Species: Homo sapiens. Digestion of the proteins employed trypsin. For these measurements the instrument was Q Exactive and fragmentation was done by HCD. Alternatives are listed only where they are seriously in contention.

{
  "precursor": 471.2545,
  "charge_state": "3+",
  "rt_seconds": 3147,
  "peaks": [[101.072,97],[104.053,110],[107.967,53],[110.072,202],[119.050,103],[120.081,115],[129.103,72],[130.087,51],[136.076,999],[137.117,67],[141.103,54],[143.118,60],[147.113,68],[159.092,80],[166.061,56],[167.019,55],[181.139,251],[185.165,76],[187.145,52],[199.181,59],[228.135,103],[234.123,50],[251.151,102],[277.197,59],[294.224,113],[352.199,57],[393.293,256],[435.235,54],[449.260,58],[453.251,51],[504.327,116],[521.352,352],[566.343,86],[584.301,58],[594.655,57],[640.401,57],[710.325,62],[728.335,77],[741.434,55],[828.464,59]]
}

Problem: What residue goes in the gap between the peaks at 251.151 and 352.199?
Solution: Measured gap 101.048 versus residue mass 101.048: a match to threonine (T).

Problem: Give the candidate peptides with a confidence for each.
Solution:
- IHTTMSGYQVLR(+6) (0.99)

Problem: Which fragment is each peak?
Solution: 101.072 imm Q | 104.053 imm M | 110.072 imm H | 136.076 imm Y | 181.139 y1+ | 228.135 QV internal | 251.151 b2+ | 277.197 y2-NH3+ | 294.224 y2+ | 352.199 b3+ | 393.293 y3+ | 435.235 b4-H2O+ | 453.251 b4+ | 504.327 y4-NH3+ | 521.352 y4+ | 710.325 b7-H2O+ | 728.335 b7+ | 741.434 y6+ | 828.464 y7+

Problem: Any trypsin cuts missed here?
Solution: Count: 0.

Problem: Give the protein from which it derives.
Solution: Nucleolar protein 6 (NOL6, Q9H6R4), residues 365 to 376.